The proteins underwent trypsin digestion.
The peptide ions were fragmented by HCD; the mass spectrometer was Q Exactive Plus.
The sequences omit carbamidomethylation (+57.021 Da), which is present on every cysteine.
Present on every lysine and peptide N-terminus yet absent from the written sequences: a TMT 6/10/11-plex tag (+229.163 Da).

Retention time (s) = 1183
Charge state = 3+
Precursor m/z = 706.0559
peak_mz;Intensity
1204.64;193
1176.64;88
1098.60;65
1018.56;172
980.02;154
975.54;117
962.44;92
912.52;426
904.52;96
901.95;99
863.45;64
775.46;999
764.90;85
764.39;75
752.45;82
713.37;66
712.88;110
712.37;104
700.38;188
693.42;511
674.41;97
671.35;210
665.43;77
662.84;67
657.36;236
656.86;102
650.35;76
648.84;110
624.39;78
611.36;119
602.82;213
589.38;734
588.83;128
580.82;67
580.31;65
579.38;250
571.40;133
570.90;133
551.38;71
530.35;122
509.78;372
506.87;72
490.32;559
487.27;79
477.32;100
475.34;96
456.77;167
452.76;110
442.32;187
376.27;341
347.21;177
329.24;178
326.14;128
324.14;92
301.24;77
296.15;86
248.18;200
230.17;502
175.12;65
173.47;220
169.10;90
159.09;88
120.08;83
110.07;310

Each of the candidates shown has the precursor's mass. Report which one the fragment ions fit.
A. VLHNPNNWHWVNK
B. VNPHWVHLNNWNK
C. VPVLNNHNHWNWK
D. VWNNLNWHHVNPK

Choose A, VLHNPNNWHWVNK.

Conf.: 0.99
Annotated peaks: y1 (376.27); y2 (490.32); y3 (589.38); y4 (775.46); y5 (912.52); y5^2+ (456.77); y6 (1098.60); y9^2+ (712.37); b1 (329.24); b2 (442.32); b3 (579.38); b4 (693.42); b4^2+ (347.21); b6 (904.52); b6^2+ (452.76); b7 (1018.56); b7^2+ (509.78); b8 (1204.64); b8^2+ (602.82); b9^2+ (671.35); b10^2+ (764.39); b9-NH3^2+ (662.84); a1 (301.24); a3 (551.38); a4 (665.43); a8 (1176.64); p-NH3^3+ (700.38); int WH-CO (296.15); int WH (324.14); int NPN (326.14); imm(H) (110.07); imm(W) (159.09); tag ion (230.17); y9^2+ M+1 (712.88); b10^2+ M+1 (764.90)